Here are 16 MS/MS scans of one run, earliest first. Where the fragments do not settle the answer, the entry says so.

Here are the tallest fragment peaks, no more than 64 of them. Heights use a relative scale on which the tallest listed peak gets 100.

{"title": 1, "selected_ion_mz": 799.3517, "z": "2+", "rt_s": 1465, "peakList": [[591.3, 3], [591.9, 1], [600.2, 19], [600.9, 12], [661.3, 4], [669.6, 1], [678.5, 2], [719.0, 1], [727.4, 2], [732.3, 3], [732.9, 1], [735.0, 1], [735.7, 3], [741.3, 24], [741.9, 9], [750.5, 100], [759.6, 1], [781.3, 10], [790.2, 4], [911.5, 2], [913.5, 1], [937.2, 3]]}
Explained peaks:
591.3	y12-H2O++
600.2	y12++
661.3	y7
750.5	precursor-H3PO4++
937.2	b9
Proposed peptides:
- SGSS[+79.9663]PGLRDGSGTPSR: 40%
- SGS[+79.9663]SPGLRDGSGTPSR: 10%
- SGSSPGLRDGSGT[+79.9663]PSR: 5%
The site of the modification is ambiguous.

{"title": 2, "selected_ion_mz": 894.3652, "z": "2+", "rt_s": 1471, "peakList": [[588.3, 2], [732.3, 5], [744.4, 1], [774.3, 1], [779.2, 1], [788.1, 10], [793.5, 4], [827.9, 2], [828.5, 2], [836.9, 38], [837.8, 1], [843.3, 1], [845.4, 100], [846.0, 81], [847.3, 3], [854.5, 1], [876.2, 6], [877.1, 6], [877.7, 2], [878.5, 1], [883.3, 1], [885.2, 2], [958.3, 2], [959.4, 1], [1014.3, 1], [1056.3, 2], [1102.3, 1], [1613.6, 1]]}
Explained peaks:
588.3	b6
732.3	y7
774.3	b8
788.1	y16-H3PO4++
793.5	y15++
827.9	y16-H2O++
836.9	y16++
843.3	b9-H3PO4
845.4	precursor-H3PO4++
958.3	b10-H3PO4
959.4	b10-H3PO4 M+1
1056.3	b10
1613.6	b16
Proposed peptides:
- DSGRGDSVS[+79.9663]DNGSEAVR: 80%
- DSGRGDS[+79.9663]VSDNGSEAVR: 5%
The site of the modification is ambiguous.
Organism: Mus musculus

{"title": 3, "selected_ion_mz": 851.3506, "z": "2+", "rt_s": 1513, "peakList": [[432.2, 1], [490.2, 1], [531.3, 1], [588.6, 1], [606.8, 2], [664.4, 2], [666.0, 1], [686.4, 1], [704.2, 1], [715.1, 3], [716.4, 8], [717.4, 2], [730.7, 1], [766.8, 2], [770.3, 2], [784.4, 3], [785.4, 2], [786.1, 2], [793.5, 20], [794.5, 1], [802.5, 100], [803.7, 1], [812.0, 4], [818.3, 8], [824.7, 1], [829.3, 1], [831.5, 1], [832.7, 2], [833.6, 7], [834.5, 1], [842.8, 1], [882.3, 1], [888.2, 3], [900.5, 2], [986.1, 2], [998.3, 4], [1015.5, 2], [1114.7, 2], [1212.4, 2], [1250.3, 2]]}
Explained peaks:
606.8	y11++
716.4	y7
717.4	y7 M+1
770.3	y14-H2O++
802.5	precursor-H3PO4++
888.2	b9-H3PO4
998.3	y9
1015.5	y10-H3PO4
Proposed peptides:
- GSETDVDS[+79.9663]DGGAVREK: 99%
PTMs: phosphorylation on S8
Intensity explained: 60%
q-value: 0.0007
Organism: Mus musculus
Residues whose order the peaks leave open: G1-D5, V6-D7, S8-D9, G10-K16

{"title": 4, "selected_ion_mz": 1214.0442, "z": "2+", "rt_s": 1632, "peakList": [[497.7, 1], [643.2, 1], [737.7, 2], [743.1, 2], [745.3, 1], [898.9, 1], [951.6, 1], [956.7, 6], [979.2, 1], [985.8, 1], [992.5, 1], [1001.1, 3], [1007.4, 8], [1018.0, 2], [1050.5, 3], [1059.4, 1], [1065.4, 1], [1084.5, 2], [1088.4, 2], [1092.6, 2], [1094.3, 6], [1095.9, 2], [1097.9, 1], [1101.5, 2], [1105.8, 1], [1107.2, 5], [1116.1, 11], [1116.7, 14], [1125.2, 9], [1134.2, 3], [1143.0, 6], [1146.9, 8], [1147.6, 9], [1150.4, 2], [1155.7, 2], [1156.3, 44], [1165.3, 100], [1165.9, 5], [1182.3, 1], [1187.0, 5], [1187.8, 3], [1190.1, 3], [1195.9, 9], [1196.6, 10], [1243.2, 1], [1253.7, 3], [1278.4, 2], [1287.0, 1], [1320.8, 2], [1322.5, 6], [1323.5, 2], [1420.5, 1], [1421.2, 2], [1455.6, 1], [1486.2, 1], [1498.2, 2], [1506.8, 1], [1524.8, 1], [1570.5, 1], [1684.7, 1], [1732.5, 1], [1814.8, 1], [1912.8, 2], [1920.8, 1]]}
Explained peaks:
1001.1	y20-H3PO4++
1007.4	y11
1050.5	b9-NH3
1084.5	b10-H3PO4
1147.6	y13-H3PO4
1155.7	b11-H3PO4
1165.3	precursor-H3PO4++
1253.7	b11
1322.5	b12-H3PO4
1323.5	b12-H3PO4 M+1
1814.8	y18-H3PO4
1912.8	y18
Proposed peptides:
- SIQSVKTS[+79.9663]RDAS[+79.9663]PSSSSAVASSK: 55%
- SIQSVKT[+79.9663]SRDAS[+79.9663]PSSSSAVASSK: 30%
The site of the modification is ambiguous.
Organism: Mus musculus

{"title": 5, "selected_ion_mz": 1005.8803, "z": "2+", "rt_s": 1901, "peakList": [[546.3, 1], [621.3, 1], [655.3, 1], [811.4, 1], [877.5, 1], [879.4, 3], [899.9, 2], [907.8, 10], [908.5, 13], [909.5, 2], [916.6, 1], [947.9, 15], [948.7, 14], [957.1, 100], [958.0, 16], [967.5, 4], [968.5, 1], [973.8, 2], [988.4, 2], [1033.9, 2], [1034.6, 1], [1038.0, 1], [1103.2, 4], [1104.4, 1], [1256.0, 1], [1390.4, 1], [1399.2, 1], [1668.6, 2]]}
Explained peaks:
621.3	y5
879.4	y7
908.5	b7
909.5	b7 M+1
957.1	precursor-H3PO4++
1034.6	b9-H3PO4
1103.2	y9
Proposed peptides:
- RVIENT[+79.9663]DGS[+79.9663]EEEMDAR: 90%
PTMs: phosphorylation on T6 and phosphorylation on S9
Intensity explained: 60%
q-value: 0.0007
Organism: Mus musculus
Residues whose order the peaks leave open: R1-D7, G8-S9, E12-R16

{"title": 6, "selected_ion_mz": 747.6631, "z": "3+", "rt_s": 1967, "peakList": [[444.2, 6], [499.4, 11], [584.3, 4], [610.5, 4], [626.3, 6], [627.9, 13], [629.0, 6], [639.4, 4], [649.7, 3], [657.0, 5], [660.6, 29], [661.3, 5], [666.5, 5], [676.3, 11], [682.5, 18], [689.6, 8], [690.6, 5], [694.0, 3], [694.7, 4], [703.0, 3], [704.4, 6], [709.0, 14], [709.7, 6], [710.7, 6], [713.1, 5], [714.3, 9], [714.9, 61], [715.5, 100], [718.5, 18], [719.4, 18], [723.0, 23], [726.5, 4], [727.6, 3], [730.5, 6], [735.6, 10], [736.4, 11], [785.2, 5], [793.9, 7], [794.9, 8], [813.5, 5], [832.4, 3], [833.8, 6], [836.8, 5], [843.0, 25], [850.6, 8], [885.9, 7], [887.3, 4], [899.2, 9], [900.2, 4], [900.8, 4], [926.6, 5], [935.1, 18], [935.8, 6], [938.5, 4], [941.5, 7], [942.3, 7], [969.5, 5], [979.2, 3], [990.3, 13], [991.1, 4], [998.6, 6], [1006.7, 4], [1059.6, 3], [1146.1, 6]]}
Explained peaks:
444.2	b4
499.4	y9++
626.3	b6-H3PO4
639.4	y5
813.5	y7
843.0	y14++
850.6	b15++ or y15-H3PO4++
899.2	y15++
935.1	y16++
969.5	b17++
Proposed peptides:
- MLQAIS[+79.9663]PKQS[+79.9663]PSSSPTHER: 90%
PTMs: phosphorylation on S6 and phosphorylation on S10
Intensity explained: 15%
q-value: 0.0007
Organism: Mus musculus
Residues whose order the peaks leave open: M1-Q3, S6-S10, P11-S12, P15-H17, E18-R19

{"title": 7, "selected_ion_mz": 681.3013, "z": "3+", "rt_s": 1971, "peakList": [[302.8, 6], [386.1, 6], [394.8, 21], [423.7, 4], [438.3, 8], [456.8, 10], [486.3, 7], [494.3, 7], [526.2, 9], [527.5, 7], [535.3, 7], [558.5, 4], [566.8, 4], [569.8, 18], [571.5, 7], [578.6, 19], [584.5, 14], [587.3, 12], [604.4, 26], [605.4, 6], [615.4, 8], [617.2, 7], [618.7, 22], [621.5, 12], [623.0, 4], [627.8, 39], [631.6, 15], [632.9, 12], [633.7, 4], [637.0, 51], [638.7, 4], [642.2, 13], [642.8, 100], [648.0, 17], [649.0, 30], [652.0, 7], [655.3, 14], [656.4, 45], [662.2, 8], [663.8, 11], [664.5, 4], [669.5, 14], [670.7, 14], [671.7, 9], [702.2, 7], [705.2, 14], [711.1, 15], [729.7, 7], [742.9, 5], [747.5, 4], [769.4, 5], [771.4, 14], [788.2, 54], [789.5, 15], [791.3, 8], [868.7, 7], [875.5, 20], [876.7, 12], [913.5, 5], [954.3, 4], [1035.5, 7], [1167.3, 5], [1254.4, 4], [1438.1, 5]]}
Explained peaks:
302.8	y5++
386.1	b7-H3PO4++
394.8	y7++
438.3	y8++
486.3	b4
527.5	b9++
535.3	b10-H3PO4++
584.5	b10++
604.4	y5
605.4	y5 M+1
615.4	b5
618.7	b11-H2O++
627.8	b11++
649.0	precursor-H3PO4+++
670.7	y12++ or b13-H3PO4++
702.2	b6
771.4	b7-H3PO4 or y7-NH3
788.2	y7
875.5	y8
876.7	y8 M+1
913.5	y16++
1035.5	b9-H2O
1254.4	b11
Proposed peptides:
- SEIRESS[+79.9663]PSNSPSPQGFR: 85%
- SEIRES[+79.9663]SPSNSPSPQGFR: 10%
The site of the modification is ambiguous.
PTMs: phosphorylation on S7
Intensity explained: 39%
Organism: Mus musculus
Residues whose order the peaks leave open: S1-E2, I3-R4, S7-S9, P12-S13, P14-R18

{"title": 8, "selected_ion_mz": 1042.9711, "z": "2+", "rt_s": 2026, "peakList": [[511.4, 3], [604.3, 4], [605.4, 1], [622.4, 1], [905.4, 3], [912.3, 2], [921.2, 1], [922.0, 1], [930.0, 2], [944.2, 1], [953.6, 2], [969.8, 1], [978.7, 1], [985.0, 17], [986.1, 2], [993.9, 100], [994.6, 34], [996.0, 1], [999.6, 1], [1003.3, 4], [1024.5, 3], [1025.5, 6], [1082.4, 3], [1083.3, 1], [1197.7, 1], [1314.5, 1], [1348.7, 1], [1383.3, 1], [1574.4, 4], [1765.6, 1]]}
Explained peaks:
511.4	y5
604.3	b5-H3PO4
605.4	b5-H3PO4 M+1
905.4	b8-H3PO4
985.0	b8-H2O
993.9	precursor-H3PO4++
1003.3	b8
1082.4	y10
1083.3	y10 M+1
1574.4	b13
Proposed peptides:
- YRSQS[+79.9663]GEDESLNQPGPIK: 60%
- YRS[+79.9663]QSGEDESLNQPGPIK: 40%
The site of the modification is ambiguous.
Organism: Mus musculus

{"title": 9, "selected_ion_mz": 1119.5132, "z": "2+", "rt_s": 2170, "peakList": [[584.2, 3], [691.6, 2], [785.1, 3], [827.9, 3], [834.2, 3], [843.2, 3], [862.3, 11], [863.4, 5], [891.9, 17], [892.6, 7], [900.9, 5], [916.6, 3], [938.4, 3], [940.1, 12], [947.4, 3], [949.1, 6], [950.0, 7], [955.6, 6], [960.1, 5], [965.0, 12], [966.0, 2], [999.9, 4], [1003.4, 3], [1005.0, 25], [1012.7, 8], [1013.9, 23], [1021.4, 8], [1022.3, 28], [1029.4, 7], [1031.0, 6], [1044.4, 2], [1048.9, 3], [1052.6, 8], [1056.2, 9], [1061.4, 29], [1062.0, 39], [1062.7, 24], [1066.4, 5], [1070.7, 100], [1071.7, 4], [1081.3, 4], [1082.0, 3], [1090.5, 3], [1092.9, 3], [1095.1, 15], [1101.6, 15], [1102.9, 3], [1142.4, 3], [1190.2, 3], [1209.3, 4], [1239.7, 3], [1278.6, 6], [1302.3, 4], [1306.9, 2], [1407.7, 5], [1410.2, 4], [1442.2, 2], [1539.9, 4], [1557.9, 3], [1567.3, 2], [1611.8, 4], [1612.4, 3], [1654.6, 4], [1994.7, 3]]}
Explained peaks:
584.2	b5
827.9	y14++
862.3	y7
863.4	y7 M+1
891.9	y15++
949.1	b17-H3PO4++
965.0	y17-H3PO4++
1005.0	y17-H2O++
1013.9	y17++ or y18-H3PO4++
1029.4	y8
1044.4	y9-H3PO4
1062.0	y18++
1070.7	precursor-H3PO4++
1142.4	y9
1278.6	b12-H3PO4
1611.8	b14-H2O
1654.6	y14
Proposed peptides:
- NPEDKSPQLSLS[+79.9663]PRPTS[+79.9663]PK: 85%
- NPEDKSPQLSLS[+79.9663]PRPT[+79.9663]SPK: 10%
The site of the modification is ambiguous.
PTMs: phosphorylation on S12 and phosphorylation on S17
Intensity explained: 48%
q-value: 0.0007
Organism: Mus musculus
Residues whose order the peaks leave open: P2-D4, S6-S10, P13-K19

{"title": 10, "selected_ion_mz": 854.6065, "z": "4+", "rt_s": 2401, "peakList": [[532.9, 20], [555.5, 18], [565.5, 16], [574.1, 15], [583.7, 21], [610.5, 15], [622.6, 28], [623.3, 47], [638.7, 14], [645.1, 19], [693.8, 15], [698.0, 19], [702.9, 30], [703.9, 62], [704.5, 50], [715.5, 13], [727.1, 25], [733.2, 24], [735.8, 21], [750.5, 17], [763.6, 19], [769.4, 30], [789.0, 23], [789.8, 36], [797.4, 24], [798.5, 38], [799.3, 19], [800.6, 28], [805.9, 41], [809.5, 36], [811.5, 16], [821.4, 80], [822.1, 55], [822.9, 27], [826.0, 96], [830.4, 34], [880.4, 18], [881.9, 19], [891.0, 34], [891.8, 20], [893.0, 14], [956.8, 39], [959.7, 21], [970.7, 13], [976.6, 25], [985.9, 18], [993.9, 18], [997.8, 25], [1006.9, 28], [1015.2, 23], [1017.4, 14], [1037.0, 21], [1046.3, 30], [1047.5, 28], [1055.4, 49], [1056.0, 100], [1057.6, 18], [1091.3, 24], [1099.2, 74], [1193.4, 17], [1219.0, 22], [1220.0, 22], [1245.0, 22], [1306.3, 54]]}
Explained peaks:
610.5	b10++
623.3	y10++
733.2	b6 or y19+++
797.4	y6
809.5	y21+++ or b14-H2O++
830.4	precursor-H3PO4++++
891.0	y15++
956.8	y16++
1006.9	y17++ or b17++
1037.0	b19-H3PO4++
1055.4	y18++
1091.3	b9
1099.2	y19++
Proposed peptides:
- MDNEDKQETQSPTMS[+79.9663]PLASPPSS[+79.9663]PPHYQR: 45%
- MDNEDKQETQSPTMSPLAS[+79.9663]PPSS[+79.9663]PPHYQR: 20%
- MDNEDKQETQSPTMS[+79.9663]PLASPPS[+79.9663]SPPHYQR: 10%
- MDNEDKQETQSPTMSPLAS[+79.9663]PPS[+79.9663]SPPHYQR: 5%
The site of the modification is ambiguous.
Organism: Mus musculus

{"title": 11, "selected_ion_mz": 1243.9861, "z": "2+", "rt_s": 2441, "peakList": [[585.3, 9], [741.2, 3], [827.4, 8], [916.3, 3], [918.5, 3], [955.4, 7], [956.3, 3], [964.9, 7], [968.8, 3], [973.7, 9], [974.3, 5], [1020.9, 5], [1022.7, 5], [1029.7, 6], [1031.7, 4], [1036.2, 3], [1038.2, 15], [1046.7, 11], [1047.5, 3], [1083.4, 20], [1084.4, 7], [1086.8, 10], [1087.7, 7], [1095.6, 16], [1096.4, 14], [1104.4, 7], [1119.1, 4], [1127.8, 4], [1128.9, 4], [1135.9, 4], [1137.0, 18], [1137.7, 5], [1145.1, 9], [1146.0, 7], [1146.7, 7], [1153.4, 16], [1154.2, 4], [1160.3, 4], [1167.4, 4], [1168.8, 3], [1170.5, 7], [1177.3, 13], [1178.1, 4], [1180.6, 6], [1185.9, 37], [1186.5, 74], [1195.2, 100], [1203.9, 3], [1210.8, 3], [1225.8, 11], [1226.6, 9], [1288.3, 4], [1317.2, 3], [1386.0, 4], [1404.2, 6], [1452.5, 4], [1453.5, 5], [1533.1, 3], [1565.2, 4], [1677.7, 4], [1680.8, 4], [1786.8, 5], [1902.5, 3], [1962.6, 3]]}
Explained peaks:
585.3	b5
827.4	b7
955.4	b8
956.3	b8 M+1
1046.7	b18-H3PO4++
1083.4	b9
1084.4	b9 M+1
1153.4	b19++ or b10-NH3
1170.5	b10
1195.2	precursor-H3PO4++
1452.5	b12
1680.8	b14
1962.6	b16
Proposed peptides:
- KQSQIQNQQSS[+79.9663]DLDS[+79.9663]DVEDY: 95%
- KQSQIQNQQS[+79.9663]SDLDS[+79.9663]DVEDY: 5%
The site of the modification is ambiguous.
PTMs: phosphorylation on S11 and phosphorylation on S15
Intensity explained: 33%
Organism: Mus musculus
Residues whose order the peaks leave open: K1-I5, Q6-N7, S11-D12, L13-D14, S15-D16, V17-Y20

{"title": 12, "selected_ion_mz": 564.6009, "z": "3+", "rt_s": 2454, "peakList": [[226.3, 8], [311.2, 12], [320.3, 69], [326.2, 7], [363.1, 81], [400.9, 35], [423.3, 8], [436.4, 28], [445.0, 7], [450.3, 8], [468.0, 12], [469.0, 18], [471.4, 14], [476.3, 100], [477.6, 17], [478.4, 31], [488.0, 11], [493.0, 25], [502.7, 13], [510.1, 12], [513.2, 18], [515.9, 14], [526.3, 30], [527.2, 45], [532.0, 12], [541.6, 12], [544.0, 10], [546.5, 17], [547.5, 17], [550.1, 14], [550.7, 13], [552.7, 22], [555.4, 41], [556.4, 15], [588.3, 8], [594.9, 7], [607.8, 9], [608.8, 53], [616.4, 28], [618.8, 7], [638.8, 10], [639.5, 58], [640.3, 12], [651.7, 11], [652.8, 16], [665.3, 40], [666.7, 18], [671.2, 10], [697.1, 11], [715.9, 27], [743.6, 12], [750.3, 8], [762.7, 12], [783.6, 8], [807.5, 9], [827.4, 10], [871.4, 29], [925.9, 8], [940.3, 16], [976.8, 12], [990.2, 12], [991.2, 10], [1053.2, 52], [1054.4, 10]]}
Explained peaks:
320.3	y5++
363.1	y3
476.3	y4
478.4	b9-H3PO4++
527.2	b9++
532.0	precursor-H3PO4+++
608.8	b10++
616.4	b11-H3PO4++
639.5	y5
640.3	y5 M+1
665.3	b11++
666.7	b12-H3PO4++
715.9	b12++
750.3	b13-H2O++
940.3	b8
1053.2	b9
Proposed peptides:
- KELGS[+79.9663]TEDIYITSR: 70%
- KELGST[+79.9663]EDIYITSR: 20%
The site of the modification is ambiguous.
Organism: Mus musculus

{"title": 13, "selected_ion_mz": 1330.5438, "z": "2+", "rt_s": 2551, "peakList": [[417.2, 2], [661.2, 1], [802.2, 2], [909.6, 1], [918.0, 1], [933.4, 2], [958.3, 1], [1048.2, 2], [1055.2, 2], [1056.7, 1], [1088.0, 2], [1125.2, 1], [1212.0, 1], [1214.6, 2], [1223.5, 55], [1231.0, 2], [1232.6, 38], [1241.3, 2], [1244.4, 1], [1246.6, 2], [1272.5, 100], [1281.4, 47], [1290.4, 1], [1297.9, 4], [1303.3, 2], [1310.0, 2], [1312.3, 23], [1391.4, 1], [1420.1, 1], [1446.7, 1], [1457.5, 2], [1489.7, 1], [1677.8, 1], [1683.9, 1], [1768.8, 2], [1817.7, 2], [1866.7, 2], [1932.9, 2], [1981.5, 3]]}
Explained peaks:
417.2	y3
1055.2	b9-H2O
1088.0	y17++
1223.5	y9
1281.4	precursor-H3PO4++
1489.7	y12-H3PO4
1817.7	y14
1981.5	b16-H2O
Proposed peptides:
- EIQDLEDTERAHS[+79.9663]S[+79.9663]LDEDLER: 60%
- EIQDLEDT[+79.9663]ERAHSS[+79.9663]LDEDLER: 25%
- EIQDLEDT[+79.9663]ERAHS[+79.9663]SLDEDLER: 5%
The site of the modification is ambiguous.
Organism: Mus musculus

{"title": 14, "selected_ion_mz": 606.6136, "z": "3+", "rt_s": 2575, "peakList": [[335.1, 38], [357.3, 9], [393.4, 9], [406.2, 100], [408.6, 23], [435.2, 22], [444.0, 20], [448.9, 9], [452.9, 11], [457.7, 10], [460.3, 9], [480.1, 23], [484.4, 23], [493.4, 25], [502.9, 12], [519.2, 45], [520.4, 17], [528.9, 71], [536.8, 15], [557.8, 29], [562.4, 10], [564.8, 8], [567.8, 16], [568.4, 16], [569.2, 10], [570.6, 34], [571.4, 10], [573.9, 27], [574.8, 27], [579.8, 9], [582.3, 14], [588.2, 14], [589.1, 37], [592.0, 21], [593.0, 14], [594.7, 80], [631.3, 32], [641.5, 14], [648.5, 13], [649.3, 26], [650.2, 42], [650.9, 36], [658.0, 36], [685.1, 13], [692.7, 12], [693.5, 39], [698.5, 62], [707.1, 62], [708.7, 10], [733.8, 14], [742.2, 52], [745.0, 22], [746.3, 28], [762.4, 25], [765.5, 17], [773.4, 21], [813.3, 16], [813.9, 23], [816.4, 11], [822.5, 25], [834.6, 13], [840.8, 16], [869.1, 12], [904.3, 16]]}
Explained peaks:
335.1	y2
357.3	b3
406.2	y3
452.9	y8++
457.7	b7++
493.4	b8++
519.2	y4
520.4	y4 M+1
528.9	b9++
536.8	b10-H3PO4++
650.2	b11++
658.0	b12-H3PO4++
693.5	b13-H3PO4++
707.1	b12++
742.2	b13++
762.4	y6
773.4	b14-H3PO4++
813.3	b6
816.4	b7-H3PO4 or y7-NH3
822.5	b14++ or y14-H2O++
904.3	y8
Proposed peptides:
- RLST[+79.9663]QFTAANELAC[+57.0215]R: 35%
- RLSTQFT[+79.9663]AANELAC[+57.0215]R: 30%
- RLS[+79.9663]TQFTAANELAC[+57.0215]R: 25%
The site of the modification is ambiguous.
Organism: Mus musculus

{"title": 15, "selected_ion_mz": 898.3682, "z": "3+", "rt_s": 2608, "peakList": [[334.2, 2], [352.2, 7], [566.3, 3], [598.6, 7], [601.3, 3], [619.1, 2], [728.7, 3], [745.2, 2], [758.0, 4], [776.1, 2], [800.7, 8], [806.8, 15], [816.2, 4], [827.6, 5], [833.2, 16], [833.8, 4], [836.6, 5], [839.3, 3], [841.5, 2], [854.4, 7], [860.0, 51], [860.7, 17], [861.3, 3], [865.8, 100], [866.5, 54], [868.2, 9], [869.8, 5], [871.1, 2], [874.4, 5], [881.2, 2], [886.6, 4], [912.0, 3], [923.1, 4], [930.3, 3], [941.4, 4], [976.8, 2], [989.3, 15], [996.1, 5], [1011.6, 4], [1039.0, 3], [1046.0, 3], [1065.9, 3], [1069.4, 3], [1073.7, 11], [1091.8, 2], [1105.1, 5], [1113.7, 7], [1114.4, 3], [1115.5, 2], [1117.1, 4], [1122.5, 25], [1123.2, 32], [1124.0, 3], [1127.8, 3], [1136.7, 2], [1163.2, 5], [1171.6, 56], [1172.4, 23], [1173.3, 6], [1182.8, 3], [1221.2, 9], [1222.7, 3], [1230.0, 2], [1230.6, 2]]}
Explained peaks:
334.2	b3-H2O
352.2	b3
758.0	y13++
806.8	y14++
860.0	y22+++
865.8	precursor-H3PO4+++
874.4	b16-H3PO4++
989.3	y17++
1122.5	y20-H3PO4++
1123.2	y19++
1171.6	y20++
1221.2	y21++
Proposed peptides:
- DHVPST[+79.9663]PTS[+79.9663]PFGDSMESSTELRR: 50%
- DHVPS[+79.9663]TPTS[+79.9663]PFGDSMESSTELRR: 25%
- DHVPST[+79.9663]PT[+79.9663]SPFGDSMESSTELRR: 5%
The site of the modification is ambiguous.

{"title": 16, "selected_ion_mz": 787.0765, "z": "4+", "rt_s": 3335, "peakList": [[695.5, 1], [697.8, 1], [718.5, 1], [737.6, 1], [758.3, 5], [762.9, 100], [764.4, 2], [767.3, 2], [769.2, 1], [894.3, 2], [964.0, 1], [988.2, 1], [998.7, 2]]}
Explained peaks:
758.3	y12++
762.9	precursor-H3PO4++++
764.4	b6
Proposed peptides:
- [+42.0106]-MDRFGDISEGEVDHS[+79.9663]FFDSDFEDAKK: 25%
- [+42.0106]-MDRFGDISEGEVDHSFFDS[+79.9663]DFEDAKK: 20%
- [+42.0106]-MDRFGDIS[+79.9663]EGEVDHSFFDSDFEDAKK: 15%
The site of the modification is ambiguous.

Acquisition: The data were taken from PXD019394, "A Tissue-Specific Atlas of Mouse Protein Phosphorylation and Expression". Taxonomy: Mus musculus. The sample: run type: fraction series; material: testis; extract: phosphopeptides, SCX-IMAC enrichment; fraction: 9. Digestion enzyme: trypsin. Peptides were fragmented with CID and the spectra were recorded on LTQ Orbitrap. Expect fragment mass errors of up to 0.5 m/z.